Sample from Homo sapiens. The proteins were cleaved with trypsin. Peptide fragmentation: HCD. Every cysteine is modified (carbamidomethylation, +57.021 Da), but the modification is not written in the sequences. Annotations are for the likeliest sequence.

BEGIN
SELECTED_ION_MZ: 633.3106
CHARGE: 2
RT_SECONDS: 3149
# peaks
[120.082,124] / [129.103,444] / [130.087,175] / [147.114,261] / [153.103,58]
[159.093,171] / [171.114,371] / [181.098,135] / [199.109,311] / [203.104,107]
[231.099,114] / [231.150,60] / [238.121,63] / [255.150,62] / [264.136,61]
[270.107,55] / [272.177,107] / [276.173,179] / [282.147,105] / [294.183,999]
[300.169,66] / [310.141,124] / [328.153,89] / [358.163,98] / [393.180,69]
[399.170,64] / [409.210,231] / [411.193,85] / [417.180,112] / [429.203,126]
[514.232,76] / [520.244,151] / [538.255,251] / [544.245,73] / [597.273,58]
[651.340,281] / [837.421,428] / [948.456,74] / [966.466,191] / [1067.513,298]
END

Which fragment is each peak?
- immonium F, 120.082
- y1-18, 129.103
- y1-17, 130.087
- y1, 147.114
- immonium W, 159.093
- a2, 171.114
- b2-18, 181.098
- b2, 199.109
- int. TE-28, 203.104
- int. TE, 231.099
- y2-18, 276.173
- b3-18, 282.147
- y2, 294.183
- int. PTE-18, 310.141
- int. PTE, 328.153
- int. IQ[+0.9840]D, 358.163
- int. TEW-18, 399.170
- y3, 409.210
- b4-18, 411.193
- int. TEW, 417.180
- b4, 429.203
- int. PTEW, 514.232
- y4-18, 520.244
- y4, 538.255
- int. WIQ[+0.9840]D, 544.245
- b5-18, 597.273
- y5, 651.340
- y6, 837.421
- y7-18, 948.456
- y7, 966.466
- y8, 1067.513

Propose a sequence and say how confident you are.
  TPTEWIQ[+0.9840]DFK: 0.99

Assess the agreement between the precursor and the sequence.
Calculation gives m/z 633.3061, hence an error of +7.2 ppm.

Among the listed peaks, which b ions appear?
b2 and b4.

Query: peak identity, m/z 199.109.
The peak at m/z 199.109 is assigned to b2, which represents the first 2 residues (TP), charge 1+.